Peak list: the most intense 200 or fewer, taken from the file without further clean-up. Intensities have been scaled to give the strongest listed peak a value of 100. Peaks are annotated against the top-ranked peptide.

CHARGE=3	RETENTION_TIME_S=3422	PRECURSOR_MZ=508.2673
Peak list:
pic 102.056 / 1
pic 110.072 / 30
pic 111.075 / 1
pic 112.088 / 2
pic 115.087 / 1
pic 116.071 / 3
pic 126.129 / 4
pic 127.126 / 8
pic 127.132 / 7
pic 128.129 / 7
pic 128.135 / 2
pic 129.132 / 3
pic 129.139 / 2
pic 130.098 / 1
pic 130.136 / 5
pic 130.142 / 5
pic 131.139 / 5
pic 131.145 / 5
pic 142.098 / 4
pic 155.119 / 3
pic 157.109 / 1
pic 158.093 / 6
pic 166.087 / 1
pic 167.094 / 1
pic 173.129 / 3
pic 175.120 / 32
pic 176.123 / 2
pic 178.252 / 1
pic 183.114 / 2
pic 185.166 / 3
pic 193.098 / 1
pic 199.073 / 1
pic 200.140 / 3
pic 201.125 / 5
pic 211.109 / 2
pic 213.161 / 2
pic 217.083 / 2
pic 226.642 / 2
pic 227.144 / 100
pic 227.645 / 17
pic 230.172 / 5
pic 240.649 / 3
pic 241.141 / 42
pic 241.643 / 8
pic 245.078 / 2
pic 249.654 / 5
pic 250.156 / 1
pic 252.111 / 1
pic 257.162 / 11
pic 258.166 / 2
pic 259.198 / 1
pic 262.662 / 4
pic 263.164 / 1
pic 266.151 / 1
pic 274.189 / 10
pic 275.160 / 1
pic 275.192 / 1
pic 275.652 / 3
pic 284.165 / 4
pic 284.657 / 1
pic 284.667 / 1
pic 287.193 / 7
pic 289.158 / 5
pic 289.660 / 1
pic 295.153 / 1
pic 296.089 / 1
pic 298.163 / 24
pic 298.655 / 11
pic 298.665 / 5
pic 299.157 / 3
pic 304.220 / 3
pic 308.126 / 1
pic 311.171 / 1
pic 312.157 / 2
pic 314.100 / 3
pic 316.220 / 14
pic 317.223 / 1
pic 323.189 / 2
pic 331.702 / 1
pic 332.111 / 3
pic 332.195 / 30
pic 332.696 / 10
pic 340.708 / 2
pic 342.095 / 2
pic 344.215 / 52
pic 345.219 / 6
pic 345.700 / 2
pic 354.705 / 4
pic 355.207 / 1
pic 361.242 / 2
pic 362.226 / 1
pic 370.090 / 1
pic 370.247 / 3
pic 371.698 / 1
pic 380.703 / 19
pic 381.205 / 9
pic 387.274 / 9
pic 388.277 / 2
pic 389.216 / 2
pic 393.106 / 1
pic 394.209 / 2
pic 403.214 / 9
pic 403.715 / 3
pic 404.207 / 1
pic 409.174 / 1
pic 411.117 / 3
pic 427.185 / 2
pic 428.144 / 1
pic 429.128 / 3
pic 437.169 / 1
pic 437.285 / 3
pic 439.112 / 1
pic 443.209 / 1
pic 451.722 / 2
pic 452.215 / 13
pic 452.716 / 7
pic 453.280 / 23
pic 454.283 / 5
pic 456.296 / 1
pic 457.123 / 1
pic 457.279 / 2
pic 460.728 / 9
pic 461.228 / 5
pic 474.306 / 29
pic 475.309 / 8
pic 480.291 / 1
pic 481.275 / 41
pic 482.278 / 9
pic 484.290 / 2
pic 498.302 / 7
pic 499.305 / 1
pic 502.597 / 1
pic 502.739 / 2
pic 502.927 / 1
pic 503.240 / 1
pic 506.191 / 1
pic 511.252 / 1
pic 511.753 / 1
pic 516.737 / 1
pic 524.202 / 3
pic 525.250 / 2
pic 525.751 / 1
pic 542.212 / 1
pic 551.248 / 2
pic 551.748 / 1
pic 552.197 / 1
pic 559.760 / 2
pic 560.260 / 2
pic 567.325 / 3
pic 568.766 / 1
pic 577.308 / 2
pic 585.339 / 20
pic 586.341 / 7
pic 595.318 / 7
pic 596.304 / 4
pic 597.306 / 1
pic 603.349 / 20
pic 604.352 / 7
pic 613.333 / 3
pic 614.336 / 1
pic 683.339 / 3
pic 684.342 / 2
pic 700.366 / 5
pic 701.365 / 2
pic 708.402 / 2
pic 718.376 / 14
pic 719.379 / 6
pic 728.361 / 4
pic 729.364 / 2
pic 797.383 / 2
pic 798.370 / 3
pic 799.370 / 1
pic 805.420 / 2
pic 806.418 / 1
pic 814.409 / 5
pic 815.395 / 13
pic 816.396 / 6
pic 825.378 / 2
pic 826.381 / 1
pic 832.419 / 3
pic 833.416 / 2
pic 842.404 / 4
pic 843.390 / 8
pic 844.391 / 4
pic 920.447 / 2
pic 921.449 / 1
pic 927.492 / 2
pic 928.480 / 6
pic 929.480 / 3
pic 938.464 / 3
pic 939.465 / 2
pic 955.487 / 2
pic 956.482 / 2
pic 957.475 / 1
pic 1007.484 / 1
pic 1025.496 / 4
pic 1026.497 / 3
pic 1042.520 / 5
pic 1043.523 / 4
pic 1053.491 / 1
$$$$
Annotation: 175.120 is y1, 274.189 is y2, 387.274 is y3, 474.306 is y4, 603.349 is y5, 718.376 is y6, 815.395 is y7, 928.480 is y8, 1042.520 is y9, 287.193 is b1, 344.215 is b2, 481.275 is b3, 241.141 is b3^2, 595.318 is b4, 298.163 is b4^2, 708.402 is b5, 354.705 is b5^2, 805.420 is b6, 403.214 is b6^2, 920.447 is b7, 460.728 is b7^2, 525.250 is b8^2, 568.766 is b9^2, 157.109 is y1-H2O, 158.093 is y1-NH3, 257.162 is y2-NH3, 370.247 is y3-NH3, 456.296 is y4-H2O, 457.279 is y4-NH3, 585.339 is y5-H2O, 700.366 is y6-H2O, 797.383 is y7-H2O, 798.370 is y7-NH3, 1025.496 is y9-NH3, 577.308 is b4-H2O, 289.158 is b4-H2O^2, 345.700 is b5-H2O^2, 394.209 is b6-H2O^2, 451.722 is b7-H2O^2, 452.215 is b7-NH3^2, 516.737 is b8-NH3^2, 559.760 is b9-H2O^2, 259.198 is a1, 316.220 is a2, 453.280 is a3, 567.325 is a4, 502.597 is prec-NH3^3, 173.129 is SL-CO internal, 183.114 is LN[Ammonia-loss]-CO internal, 185.166 is LV-CO internal, 199.073 is ES-H2O internal, 201.125 is SL internal, 211.109 is LN[Ammonia-loss] internal, 213.161 is LV internal, 217.083 is ES internal, 245.078 is DE internal, 252.111 is HN internal, 314.100 is DES-H2O internal, 332.111 is DES internal, 342.095 is N[Ammonia-loss]DE internal, 429.128 is N[Ammonia-loss]DES internal, 102.056 is immonium E, 110.072 is immonium H, 112.088 is immonium R-NH3, 230.172 is whole tag, 126.129 is tag reporter, 127.126 is tag reporter, 127.132 is tag reporter, 128.129 is tag reporter, 128.135 is tag reporter, 129.132 is tag reporter, 129.139 is tag reporter, 130.136 is tag reporter, 130.142 is tag reporter, 131.139 is tag reporter, 131.145 is tag reporter, 111.075 is immonium H+i, 176.123 is y1+i, 241.643 is b3^2+i, 258.166 is y2-NH3+i, 275.192 is y2+i, 289.660 is b4-H2O^2+i, 298.665 is b4^2+i, 317.223 is a2+i, 345.219 is b2+i, 355.207 is b5^2+i, 388.277 is y3+i, 403.715 is b6^2+i, 452.716 is b7-NH3^2+i, 454.283 is a3+i, 461.228 is b7^2+i, 475.309 is y4+i, 482.278 is b3+i, 502.927 is prec-NH3^3+i, 525.751 is b8^2+i, 560.260 is b9-H2O^2+i, 586.341 is y5-H2O+i, 604.352 is y5+i, 701.365 is y6-H2O+i, 719.379 is y6+i, 799.370 is y7-NH3+i, 806.418 is b6+i, 816.396 is y7+i, 921.449 is b7+i, 929.480 is y8+i, 1026.497 is y9-NH3+i, 1043.523 is y9+i
Candidate peptides:
1. [TMT6plex]-GGHNLN[Ammonia-loss]DESLVR	fairly high, 90%
Mods: a TMT 6/10/11-plex tag on the N-terminus and ammonia loss on N6; Chemical formula: C61[13C]4H104N19[15N]O22; Precursor error: +4.1 ppm; Explained intensity: 65%; Bond coverage: 11 of 11; Source protein: Urocanate reductase (Dhaf_4309, B8FUP4); Protein's organism: Desulfitobacterium hafniense; Residues whose order the peaks leave open: none

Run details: Source organism: Desulfitobacterium hafniense DCB-2. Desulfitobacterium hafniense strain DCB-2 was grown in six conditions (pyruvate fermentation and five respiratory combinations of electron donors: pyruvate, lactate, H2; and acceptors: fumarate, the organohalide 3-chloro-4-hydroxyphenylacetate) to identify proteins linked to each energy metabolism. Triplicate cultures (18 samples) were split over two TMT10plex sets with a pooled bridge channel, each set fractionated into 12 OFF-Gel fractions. Sample details: strain: DCB-2; material: cells; extract: OFF-Gel peptide fraction; fraction: 05. Proteins were digested with trypsin. Acquisition: HCD on Orbitrap Fusion Lumos.